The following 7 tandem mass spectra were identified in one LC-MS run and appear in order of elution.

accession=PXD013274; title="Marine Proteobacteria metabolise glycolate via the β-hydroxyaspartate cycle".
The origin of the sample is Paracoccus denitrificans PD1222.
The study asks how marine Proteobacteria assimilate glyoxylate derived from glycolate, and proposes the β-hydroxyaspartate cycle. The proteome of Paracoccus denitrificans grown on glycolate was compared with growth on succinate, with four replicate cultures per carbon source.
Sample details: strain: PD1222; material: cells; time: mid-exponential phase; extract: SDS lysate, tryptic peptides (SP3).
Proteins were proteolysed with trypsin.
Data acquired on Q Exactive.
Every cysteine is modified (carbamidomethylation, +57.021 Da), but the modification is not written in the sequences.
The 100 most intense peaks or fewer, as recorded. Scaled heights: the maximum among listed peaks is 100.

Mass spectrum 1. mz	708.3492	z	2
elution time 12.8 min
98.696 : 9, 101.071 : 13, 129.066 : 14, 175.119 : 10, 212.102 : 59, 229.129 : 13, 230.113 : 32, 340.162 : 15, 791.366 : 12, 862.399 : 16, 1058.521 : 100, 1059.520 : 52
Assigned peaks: 101.071 a2, 129.066 b2, 175.119 y1, 212.102 b3-H2O, 230.113 b3, 340.162 b4-H2O, 791.366 y8, 862.399 y9, 1058.521 y11, 1059.520 y11 iso1
Best candidate: GATQPVASNDTAAGR 0.90

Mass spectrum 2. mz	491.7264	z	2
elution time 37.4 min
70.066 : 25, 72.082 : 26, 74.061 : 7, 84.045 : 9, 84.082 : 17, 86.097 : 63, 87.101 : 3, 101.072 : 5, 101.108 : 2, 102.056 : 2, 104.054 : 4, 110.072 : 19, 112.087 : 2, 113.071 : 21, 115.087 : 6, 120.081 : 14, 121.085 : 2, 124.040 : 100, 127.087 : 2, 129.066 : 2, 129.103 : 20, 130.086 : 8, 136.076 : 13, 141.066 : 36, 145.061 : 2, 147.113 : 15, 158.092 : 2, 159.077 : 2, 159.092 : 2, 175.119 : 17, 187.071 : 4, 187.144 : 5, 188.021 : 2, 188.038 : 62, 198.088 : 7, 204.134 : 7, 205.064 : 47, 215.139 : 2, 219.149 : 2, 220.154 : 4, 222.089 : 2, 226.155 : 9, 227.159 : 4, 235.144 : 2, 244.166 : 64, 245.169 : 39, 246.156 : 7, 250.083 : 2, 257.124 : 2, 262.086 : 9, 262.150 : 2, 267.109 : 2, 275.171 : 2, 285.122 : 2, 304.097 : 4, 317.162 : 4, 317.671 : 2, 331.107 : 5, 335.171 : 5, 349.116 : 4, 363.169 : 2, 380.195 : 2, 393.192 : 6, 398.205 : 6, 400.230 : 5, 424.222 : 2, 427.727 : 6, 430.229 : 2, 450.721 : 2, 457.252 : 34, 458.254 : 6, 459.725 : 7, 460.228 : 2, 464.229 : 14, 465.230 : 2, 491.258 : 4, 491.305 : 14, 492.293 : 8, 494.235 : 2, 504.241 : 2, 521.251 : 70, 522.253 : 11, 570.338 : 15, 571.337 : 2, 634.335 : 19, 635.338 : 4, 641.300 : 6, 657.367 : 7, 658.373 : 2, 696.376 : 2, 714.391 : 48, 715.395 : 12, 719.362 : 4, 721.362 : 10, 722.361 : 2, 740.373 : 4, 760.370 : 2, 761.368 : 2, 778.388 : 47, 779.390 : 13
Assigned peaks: 86.097 imm. L/I, 87.101 imm. L/I iso1, 104.054 imm. M, 112.087 imm. R-NH3, 141.066 b2-CH4SO, 158.092 y1-NH3, 175.119 y1, 198.088 b3-CH4SO, 205.064 b2, 246.156 y2, 262.086 b3, 285.122 b4-CH4SO, 317.671 y6^2, 331.107 b4-H2O, 349.116 b4, 393.192 y3, 398.205 b5-CH4SO, 400.230 y4-CH4SO, 457.252 y5-CH4SO, 458.254 y5-CH4SO iso1, 459.725 prec-CH4SO^2, 460.228 prec-CH4SO^2 iso1, 464.229 y4, 465.230 y4 iso1, 521.251 y5, 522.253 y5 iso1, 570.338 y6-CH4SO, 571.337 y6-CH4SO iso1, 634.335 y6, 635.338 y6 iso1, 657.367 y7-CH4SO, 658.373 y7-CH4SO iso1, 714.391 y8-CH4SO, 715.395 y8-CH4SO iso1, 721.362 y7, 722.361 y7 iso1, 778.388 y8, 779.390 y8 iso1
Best candidate: GM[Oxidation]GSLGAM[Oxidation]AR 0.99

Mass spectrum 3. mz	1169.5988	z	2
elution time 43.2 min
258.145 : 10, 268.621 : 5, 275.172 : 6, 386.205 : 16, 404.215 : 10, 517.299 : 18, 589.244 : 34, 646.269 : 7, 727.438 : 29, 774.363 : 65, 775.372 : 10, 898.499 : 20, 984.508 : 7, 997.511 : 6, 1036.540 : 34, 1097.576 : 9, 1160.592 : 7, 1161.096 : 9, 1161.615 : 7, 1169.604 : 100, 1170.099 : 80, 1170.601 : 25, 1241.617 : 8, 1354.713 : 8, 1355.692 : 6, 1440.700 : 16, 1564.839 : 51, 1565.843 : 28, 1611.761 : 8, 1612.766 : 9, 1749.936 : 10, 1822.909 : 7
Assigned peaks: 258.145 y2-NH3, 275.172 y2, 386.205 y3-H2O, 404.215 y3, 517.299 y4, 589.244 b5, 646.269 b6, 727.438 y6, 774.363 b7, 775.372 b7 iso1, 898.499 y8, 984.508 b9, 997.511 y18^2, 1097.576 b10, 1160.592 prec-H2O^2, 1161.096 prec-H2O^2 iso1, 1169.604 prec^2, 1170.099 prec^2 iso1, 1170.601 prec^2 iso2, 1241.617 y11, 1354.713 y12, 1440.700 b13, 1564.839 y14, 1565.843 y14 iso1, 1611.761 b15, 1612.766 b15 iso1, 1749.936 y16
Best candidate: KTDEDGKPILNNDGNPILEQK 0.99

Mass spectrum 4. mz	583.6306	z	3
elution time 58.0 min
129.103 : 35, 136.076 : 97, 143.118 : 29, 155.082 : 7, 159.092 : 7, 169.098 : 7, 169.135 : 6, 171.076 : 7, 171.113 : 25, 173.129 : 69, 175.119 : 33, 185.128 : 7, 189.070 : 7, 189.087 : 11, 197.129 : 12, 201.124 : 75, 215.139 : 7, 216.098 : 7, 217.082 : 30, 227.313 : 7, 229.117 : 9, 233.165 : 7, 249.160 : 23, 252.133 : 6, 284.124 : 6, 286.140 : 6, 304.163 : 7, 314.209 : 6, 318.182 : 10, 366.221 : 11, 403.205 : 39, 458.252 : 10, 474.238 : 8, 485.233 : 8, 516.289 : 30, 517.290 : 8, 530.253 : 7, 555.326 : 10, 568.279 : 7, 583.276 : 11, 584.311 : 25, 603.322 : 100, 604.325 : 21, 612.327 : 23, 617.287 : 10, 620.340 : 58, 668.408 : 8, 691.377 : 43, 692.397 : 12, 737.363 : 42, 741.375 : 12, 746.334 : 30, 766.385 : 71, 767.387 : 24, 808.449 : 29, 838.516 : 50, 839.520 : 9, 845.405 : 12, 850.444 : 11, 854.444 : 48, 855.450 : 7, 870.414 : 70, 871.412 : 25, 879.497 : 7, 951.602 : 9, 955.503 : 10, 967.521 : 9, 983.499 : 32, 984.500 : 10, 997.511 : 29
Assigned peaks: 136.076 imm. Y, 175.119 y1, 189.070 b2, 284.124 int PGE, 403.205 y3, 458.252 b4, 516.289 y4, 517.290 y4 iso1, 603.322 y5, 604.325 y5 iso1, 612.327 b6, 741.375 b7, 766.385 y6, 767.387 y6 iso1, 870.414 b8, 871.412 b8 iso1, 955.503 a9, 983.499 b9, 984.500 b9 iso1
Best candidate: GMLRPGEELYSLNNR 0.99

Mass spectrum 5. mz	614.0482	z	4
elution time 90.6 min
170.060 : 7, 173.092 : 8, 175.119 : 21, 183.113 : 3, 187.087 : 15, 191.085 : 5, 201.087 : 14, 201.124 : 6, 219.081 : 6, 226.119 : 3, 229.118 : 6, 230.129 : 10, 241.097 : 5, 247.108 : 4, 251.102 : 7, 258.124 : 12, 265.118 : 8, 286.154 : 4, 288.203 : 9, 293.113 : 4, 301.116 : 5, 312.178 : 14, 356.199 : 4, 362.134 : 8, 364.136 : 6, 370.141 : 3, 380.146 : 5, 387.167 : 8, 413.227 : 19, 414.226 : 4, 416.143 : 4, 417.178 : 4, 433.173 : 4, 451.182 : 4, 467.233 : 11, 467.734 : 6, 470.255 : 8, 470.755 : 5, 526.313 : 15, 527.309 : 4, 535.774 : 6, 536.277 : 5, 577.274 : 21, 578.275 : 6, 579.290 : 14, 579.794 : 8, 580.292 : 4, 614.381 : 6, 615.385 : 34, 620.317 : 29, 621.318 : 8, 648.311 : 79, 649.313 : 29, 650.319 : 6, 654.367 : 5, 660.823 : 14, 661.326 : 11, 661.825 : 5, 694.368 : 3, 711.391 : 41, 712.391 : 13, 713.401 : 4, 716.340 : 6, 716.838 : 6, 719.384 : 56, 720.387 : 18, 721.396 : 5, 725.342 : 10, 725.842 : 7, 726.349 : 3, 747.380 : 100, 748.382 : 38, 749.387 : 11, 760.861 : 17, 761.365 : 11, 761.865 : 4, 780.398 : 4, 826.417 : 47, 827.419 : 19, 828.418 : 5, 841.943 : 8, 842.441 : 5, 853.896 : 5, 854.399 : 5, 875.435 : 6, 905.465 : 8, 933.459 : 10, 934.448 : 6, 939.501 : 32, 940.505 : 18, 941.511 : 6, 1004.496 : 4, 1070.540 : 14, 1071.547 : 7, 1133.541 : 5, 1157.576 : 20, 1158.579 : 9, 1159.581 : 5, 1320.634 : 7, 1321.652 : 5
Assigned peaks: 173.092 int AE-CO, 175.119 y1, 191.085 int SM-CO, 201.087 int AE, 201.124 int LD-CO, 219.081 int SM, 229.118 int LD, 230.129 int WA-CO, 251.102 int YS, 258.124 int WA, 265.118 int EY-CO, 286.154 b2, 293.113 int EY, 301.116 int DGQ, 312.178 y2, 356.199 y6^2, 362.134 int EYS-H2O, 380.146 int EYS, 387.167 int WAE, 413.227 y3, 414.226 y3 iso1, 417.178 int MLDG, 451.182 int AEYS, 467.233 b8^2, 467.734 b8^2 iso1, 470.255 y8^2, 470.755 y8^2 iso1, 526.313 y4, 535.774 y9^2, 536.277 y9^2 iso1, 577.274 b5, 578.275 b5 iso1, 579.290 y10^2, 579.794 y10^2 iso1, 580.292 y10^2 iso2, 620.317 a6, 621.318 a6 iso1, 648.311 b6, 649.313 b6 iso1, 650.319 b6 iso2, 654.367 y5, 660.823 y11^2, 661.326 y11^2 iso1, 661.825 y11^2 iso2, 694.368 y6-NH3, 711.391 y6, 712.391 y6 iso1, 713.401 y6 iso2, 716.340 y12-H2O^2, 716.838 y12-H2O^2 iso1, 719.384 a7, 720.387 a7 iso1, 721.396 a7 iso2, 725.342 y12^2, 725.842 y12^2 iso1, 726.349 y12^2 iso2, 747.380 b7, 748.382 b7 iso1, 749.387 b7 iso2, 760.861 y13^2, 761.365 y13^2 iso1, 761.865 y13^2 iso2, 826.417 y7, 827.419 y7 iso1, 828.418 y7 iso2, 853.896 y14^2, 854.399 y14^2 iso1, 905.465 a8, 933.459 b8, 939.501 y8, 940.505 y8 iso1, 941.511 y8 iso2, 1004.496 b9, 1070.540 y9, 1071.547 y9 iso1, 1133.541 b10, 1157.576 y10, 1158.579 y10 iso1, 1159.581 y10 iso2, 1320.634 y11
Best candidate: REFSGAVWAEYSMLDGQLTHR 0.99

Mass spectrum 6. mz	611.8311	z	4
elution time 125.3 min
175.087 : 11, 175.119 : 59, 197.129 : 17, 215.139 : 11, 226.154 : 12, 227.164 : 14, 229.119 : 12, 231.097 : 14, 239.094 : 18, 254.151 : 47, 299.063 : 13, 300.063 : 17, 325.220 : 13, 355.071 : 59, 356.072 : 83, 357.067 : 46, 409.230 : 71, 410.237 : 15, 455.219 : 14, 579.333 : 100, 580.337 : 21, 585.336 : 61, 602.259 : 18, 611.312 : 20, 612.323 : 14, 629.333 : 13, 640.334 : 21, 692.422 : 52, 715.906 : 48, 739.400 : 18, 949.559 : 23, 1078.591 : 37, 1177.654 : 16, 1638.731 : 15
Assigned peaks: 175.119 y1, 215.139 a2, 229.119 int ID, 231.097 int ET, 254.151 int PGV, 409.230 y3, 410.237 y3 iso1, 455.219 b4-H2O, 579.333 y5, 580.337 y5 iso1, 602.259 b5, 692.422 y6, 715.906 y14^2, 949.559 y9, 1078.591 y10, 1177.654 y11
Best candidate: EIETEIDALPGVVESAVIGLPHR 0.90

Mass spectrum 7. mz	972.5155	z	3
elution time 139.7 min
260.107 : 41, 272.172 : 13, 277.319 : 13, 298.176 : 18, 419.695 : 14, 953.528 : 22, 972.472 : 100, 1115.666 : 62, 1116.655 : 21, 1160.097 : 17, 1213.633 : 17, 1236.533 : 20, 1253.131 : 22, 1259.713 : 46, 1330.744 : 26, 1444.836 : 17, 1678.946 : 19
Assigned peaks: 260.107 int MQ, 298.176 b3, 953.528 b10, 1115.666 y9, 1160.097 y21^2, 1253.131 y23^2, 1259.713 y11, 1330.744 y12
Best candidate: VPTLSVGEAVMQMELAGSPLLVFRNEK 0.90